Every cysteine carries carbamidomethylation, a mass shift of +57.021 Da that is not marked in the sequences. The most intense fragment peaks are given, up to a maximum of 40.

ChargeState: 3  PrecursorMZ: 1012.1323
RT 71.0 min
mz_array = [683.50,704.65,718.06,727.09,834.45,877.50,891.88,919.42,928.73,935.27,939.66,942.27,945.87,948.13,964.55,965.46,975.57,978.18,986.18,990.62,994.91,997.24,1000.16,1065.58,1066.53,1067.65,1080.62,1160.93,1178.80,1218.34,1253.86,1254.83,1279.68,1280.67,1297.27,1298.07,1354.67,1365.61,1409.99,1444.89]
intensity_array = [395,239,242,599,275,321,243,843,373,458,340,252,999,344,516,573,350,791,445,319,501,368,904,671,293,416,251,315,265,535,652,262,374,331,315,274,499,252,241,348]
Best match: TPQN(deam)SADCTYN(deam)LSSTLTLTSTQYNSHK
How sure: low, 40%
Runners-up: TPQNSADCTYNLSSTLTLTSTQ(deam)YNSHK selected as M+1 - very low, 25%; TPQ(deam)NSADCTYN(deam)LSSTLTLTSTQYNSHK - very low, 15%
Ions assigned (top candidate):
877.50  y7
964.55  y8
1065.58  y9
1178.80  y10
1279.68  y11
834.45  y15^2
1080.62  y19^2
1160.93  y20^2
1218.34  y21^2
1253.86  y22^2
1297.27  y23^2
1354.67  y24^2
1444.89  b26^2
1409.99  y25-H2O^2
1066.53  y9 isotope
1280.67  y11 isotope

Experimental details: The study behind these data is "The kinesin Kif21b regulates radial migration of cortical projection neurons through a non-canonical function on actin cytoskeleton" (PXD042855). The material is from Mus musculus. Recorded for this sample: material: brain cortex; time: embryonic day 18. Proteins were proteolysed with trypsin. For these measurements the instrument was Orbitrap Exploris 480 and fragmentation was done by CID. The fragment scans are low resolution (about ±0.5 m/z).